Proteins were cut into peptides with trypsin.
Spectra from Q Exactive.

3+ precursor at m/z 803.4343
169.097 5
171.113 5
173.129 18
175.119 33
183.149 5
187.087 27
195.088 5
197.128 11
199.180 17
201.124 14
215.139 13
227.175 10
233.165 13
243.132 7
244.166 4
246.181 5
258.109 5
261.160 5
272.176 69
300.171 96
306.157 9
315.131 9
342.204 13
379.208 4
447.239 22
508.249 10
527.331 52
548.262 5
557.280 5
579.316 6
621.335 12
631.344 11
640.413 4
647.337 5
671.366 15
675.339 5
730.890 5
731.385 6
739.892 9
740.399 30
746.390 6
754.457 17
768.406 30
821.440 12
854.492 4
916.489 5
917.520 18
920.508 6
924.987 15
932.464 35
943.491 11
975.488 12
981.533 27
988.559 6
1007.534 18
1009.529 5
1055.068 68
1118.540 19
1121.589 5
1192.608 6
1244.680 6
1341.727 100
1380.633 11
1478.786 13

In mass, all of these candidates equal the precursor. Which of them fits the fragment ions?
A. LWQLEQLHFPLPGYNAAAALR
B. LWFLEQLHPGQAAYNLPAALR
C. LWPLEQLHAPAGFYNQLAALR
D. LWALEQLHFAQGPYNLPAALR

Pick B, LWFLEQLHPGQAAYNLPAALR. The number of matched b and y ions is 3 for A, 17 for B, 5 for C and 9 for D.

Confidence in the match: 0.99
Ion assignments:
| m/z | ion |
|---|---|
| 175.119 | y1 |
| 527.331 | y5 |
| 640.413 | y6 |
| 754.457 | y7 |
| 917.520 | y8 |
| 988.559 | y9 |
| 1244.680 | y12 |
| 1341.727 | y13 |
| 671.366 | y13++ |
| 1478.786 | y14 |
| 739.892 | y14++ |
| 924.987 | y17++ |
| 981.533 | y18++ |
| 1055.068 | y19++ |
| 300.171 | b2 |
| 447.239 | b3 |
| 746.390 | b13++ |
| 731.385 | y14-NH3++ |
| 272.176 | a2 |
| 169.097 | PA internal |
| 215.139 | LE-CO internal |
| 233.165 | FL-CO internal |
| 243.132 | LE internal |
| 258.109 | EQ internal |
| 261.160 | FL internal |
| 379.208 | QLH internal |
| 508.249 | EQLH internal |